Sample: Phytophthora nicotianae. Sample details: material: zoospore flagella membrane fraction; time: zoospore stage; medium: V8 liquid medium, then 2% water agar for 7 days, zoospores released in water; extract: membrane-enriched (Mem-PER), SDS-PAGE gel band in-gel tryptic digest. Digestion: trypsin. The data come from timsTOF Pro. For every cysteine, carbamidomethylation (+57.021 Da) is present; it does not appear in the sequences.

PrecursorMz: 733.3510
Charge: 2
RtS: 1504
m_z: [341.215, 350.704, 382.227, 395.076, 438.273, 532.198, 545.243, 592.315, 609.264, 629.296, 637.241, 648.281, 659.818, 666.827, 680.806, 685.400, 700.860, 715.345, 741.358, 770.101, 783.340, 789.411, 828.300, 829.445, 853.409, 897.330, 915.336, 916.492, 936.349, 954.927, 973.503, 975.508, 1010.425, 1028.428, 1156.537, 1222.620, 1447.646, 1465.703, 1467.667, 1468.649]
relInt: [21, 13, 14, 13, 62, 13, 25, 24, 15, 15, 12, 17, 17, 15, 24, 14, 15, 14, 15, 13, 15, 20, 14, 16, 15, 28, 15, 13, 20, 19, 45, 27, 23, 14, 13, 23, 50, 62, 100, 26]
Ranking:
- EDTFGSN(deam)YIPPPK | 95%
Formula: C67H96N14O23; Monoisotopic mass: 1464.6773 Da; Cleavages seen: 6 of 12; Observed mass: 1464.687 Da; Residues whose order the peaks leave open: E1-F4, N7-Y8, P11-K13
Fragment assignments:
* 341.215 = y3
* 438.273 = y4
* 532.198 = b5-H2O
* 637.241 = b6
* 659.818 = y12-H2O++
* 829.445 = y7
* 897.330 = b8-H2O
* 915.336 = b8
* 916.492 = y8
* 973.503 = y9
* 1010.425 = b9-H2O
* 1028.428 = b9